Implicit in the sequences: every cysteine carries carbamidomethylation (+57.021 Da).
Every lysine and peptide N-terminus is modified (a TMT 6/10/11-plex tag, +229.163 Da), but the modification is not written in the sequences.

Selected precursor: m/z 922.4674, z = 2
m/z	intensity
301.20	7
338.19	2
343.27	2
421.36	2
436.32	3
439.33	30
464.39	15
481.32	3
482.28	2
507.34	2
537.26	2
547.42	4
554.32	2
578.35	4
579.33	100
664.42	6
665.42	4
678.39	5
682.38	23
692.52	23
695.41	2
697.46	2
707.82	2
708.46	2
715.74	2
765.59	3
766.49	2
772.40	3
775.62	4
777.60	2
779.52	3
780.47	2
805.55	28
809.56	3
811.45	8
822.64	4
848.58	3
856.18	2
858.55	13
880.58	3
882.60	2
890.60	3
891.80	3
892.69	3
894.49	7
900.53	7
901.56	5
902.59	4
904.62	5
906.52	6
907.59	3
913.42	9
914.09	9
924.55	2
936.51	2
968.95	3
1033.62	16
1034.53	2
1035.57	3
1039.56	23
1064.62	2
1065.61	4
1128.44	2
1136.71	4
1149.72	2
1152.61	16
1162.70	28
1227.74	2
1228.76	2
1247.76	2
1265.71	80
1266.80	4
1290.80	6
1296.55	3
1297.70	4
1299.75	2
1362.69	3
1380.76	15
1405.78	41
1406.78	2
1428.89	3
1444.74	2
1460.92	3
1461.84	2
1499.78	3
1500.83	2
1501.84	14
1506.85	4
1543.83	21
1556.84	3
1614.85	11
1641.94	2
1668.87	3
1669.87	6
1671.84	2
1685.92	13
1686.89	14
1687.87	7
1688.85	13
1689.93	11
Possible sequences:
- AYDLLDIEQDTYR	0.99
Modified residues: only the fixed ones
Formula: C79[13C]4H127N18[15N]O28
Theoretical neutral mass: 1842.9202 Da
Intensity explained: 66%
Bond coverage: 12 of 12
Species: Homo sapiens
Termini: one end was not made by the enzyme
Assigned peaks: b1+ 301.20 | y2+ 338.19 | y3-H2O+ 421.36 | a2+ 436.32 | y3+ 439.33 | b2+ 464.39 | y4-NH3+ 537.26 | y4+ 554.32 | b3+ 579.33 | y5+ 682.38 | b4+ 692.52 | y12++ 772.40 | a5+ 777.60 | b5+ 805.55 | y6+ 811.45 | y7-H2O+ 906.52 | parent-H2O++ 913.42 | y7+ 924.55 | b7+ 1033.62 | b7+ iso1 1034.53 | y8+ 1039.56 | y9+ 1152.61 | b8+ 1162.70 | y10-H2O+ 1247.76 | y10+ 1265.71 | y10+ iso1 1266.80 | b9+ 1290.80 | y11-H2O+ 1362.69 | y11+ 1380.76 | b10+ 1405.78 | b10+ iso1 1406.78 | b11+ 1506.85 | y12+ 1543.83 | b12+ 1669.87

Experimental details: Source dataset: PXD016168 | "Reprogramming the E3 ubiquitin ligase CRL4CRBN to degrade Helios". The sample was prepared from Homo sapiens. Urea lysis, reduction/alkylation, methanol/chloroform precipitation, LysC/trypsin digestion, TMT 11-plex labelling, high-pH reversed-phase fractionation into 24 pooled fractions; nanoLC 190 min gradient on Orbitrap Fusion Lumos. Sample conditions: run type: fraction series; strain: Jurkat; material: cells; health: T-cell acute lymphoblastic leukemia cell line; time: 4 hours; tmt channels: vehicle (DMSO) x3, ALV1 1 µM, ALV2 1 µM; fraction: 13. The protease used was trypsin. Instrument: Orbitrap Fusion Lumos (fragmentation by CID). Fragments were measured at unit resolution, so match them within 0.5 m/z.